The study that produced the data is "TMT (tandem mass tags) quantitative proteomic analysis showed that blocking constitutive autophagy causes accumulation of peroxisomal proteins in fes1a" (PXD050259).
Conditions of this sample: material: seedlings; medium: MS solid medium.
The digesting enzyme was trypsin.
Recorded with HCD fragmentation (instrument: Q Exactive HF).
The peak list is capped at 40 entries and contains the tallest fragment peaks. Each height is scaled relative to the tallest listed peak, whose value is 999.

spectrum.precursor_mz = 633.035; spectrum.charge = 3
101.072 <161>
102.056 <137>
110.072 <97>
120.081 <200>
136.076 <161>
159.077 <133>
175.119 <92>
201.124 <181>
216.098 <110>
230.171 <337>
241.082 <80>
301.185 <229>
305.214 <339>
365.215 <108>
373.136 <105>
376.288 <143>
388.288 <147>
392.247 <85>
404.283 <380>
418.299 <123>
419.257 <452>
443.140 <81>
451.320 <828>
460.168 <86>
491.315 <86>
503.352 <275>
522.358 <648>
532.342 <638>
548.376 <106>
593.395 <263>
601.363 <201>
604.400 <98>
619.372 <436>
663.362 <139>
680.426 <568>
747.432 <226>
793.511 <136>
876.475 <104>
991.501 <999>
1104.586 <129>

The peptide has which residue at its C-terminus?
Lysine, K.

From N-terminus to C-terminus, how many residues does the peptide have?
Residues: 12.

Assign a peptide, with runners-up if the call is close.
[TMTpro]-NISQEDIISAAK[TMTpro]
How sure: 99%

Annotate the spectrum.
101.072 imm. Q, 102.056 imm. E, 159.077 internal SA, 201.124 internal IS, 216.098 internal SQ, 305.214 cleaved tag, 373.136 internal QED, 419.257 b1+, 451.320 y1+, 460.168 internal SQED, 522.358 y2+, 532.342 b2+, 593.395 y3+, 601.363 b3-H2O+, 619.372 b3+, 680.426 y4+, 747.432 b4+, 793.511 y5+, 876.475 b5+, 991.501 b6+, 1104.586 b7+

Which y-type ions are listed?
y1, y2, y3, y4 and y5.

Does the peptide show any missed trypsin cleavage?
Missed sites: 0.

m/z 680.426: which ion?
Peak m/z 680.426 -> y4+: the last 4 residues (SAAK), charge 1+.

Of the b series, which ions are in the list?
b1, b2, b3, b4, b5, b6 and b7.